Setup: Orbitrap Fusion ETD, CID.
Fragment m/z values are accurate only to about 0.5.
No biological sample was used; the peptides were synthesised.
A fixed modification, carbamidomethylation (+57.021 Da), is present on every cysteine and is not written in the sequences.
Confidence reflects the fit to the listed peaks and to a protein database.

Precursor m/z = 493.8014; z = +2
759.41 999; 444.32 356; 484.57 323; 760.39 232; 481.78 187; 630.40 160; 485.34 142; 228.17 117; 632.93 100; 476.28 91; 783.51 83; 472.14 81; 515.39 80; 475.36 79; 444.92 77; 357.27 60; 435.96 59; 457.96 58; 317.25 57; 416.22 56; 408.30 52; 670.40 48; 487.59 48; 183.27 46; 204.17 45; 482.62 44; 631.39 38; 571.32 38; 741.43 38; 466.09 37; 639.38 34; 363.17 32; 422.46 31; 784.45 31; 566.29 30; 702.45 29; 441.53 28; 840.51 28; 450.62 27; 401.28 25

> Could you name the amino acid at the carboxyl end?
That is lysine (K).

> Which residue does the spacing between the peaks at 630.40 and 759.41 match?
Between the peaks lies a gap of 129.01, matching glutamate (E), for which the residue mass is 129.04.

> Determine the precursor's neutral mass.
985.588 Da; that is (m/z − 1.00728) times 2.

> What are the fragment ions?
204.17 (y2) | 228.17 (b2) | 317.25 (y3) | 357.27 (b3) | 416.22 (y4) | 444.32 (y8++) | 472.14 (b4) | 484.57 (prec-H2O++) | 515.39 (y5) | 571.32 (b5) | 630.40 (y6) | 631.39 (y6 iso1) | 670.40 (b6) | 741.43 (y7-H2O) | 759.41 (y7) | 760.39 (y7 iso1) | 783.51 (b7) | 784.45 (b7 iso1) | 840.51 (b8)

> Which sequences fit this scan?
VKEDVVLGK 99%

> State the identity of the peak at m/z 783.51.
At m/z 783.51: b7, corresponding to the first 7 residues (VKEDVVL), charge 1+.

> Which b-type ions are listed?
b2, b3, b4, b5, b6, b7 and b8.